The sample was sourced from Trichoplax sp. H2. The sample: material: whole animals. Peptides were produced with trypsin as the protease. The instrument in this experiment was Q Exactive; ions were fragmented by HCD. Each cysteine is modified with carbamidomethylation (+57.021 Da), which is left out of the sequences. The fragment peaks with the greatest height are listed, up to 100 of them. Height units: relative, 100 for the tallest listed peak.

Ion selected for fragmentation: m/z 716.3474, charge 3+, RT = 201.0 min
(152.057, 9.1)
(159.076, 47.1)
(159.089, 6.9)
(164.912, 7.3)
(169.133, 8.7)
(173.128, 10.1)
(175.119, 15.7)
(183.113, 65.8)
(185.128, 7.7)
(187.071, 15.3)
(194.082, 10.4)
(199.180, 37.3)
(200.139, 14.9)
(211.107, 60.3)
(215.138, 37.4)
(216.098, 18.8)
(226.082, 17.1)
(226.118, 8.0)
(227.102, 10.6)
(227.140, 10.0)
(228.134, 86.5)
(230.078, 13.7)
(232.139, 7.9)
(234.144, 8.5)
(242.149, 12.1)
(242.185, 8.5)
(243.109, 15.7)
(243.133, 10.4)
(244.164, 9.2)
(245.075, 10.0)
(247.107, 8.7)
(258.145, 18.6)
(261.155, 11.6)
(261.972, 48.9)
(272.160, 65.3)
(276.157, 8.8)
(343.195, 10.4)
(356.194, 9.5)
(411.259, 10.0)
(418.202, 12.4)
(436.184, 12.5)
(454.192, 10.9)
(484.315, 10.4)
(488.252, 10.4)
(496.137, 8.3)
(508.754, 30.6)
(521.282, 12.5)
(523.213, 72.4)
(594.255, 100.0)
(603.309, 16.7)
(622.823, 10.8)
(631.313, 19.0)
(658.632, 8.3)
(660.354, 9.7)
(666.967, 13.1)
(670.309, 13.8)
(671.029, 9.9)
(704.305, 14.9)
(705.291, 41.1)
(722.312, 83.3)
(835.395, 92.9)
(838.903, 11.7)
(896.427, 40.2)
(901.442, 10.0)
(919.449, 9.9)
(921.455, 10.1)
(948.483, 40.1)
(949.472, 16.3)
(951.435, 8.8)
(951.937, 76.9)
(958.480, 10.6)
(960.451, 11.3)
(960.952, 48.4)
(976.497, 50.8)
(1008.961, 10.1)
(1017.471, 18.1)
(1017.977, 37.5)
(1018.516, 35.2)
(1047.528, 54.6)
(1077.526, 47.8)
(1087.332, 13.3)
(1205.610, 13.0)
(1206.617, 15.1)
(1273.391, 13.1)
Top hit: LNQDNDELKEILQASCEK
Conf.: almost certain, 99%
Theoretical neutral mass: 2146.0212 Da
Precursor mass error: -0.4 ppm
Matched intensity: 57%
Bond coverage: 13 of 17
Protein match: PDZ GRASP-type domain-containing protein (TRIADDRAFT_23196, B3RRG0)
Position in protein: 49-66
Measured neutral mass: 2146.020 Da
Assignments:
276.157	y2
436.184	y3
523.213	y4
594.255	y5
722.312	y6
835.395	y7
418.202	y7^2+
948.483	y8
1077.526	y9
1205.610	y10
603.309	y10^2+
838.903	y14^2+
896.427	y15^2+
960.451	y16^2+
1017.471	y17^2+
228.134	b2
356.194	b3
258.145	y2-H2O
704.305	y6-H2O
705.291	y6-NH3
951.435	y16-H2O^2+
951.937	y16-NH3^2+
1008.961	y17-NH3^2+
211.107	b2-NH3
454.192	b4-NH3
200.139	a2
159.076	int AS
215.138	int EL-CO
230.078	int DN
242.149	int LQ
242.185	int LK
243.109	int NQ
243.133	int EL
245.075	int DE
484.315	int LKEI
1017.977	y17^2+ isotope
1206.617	y10 isotope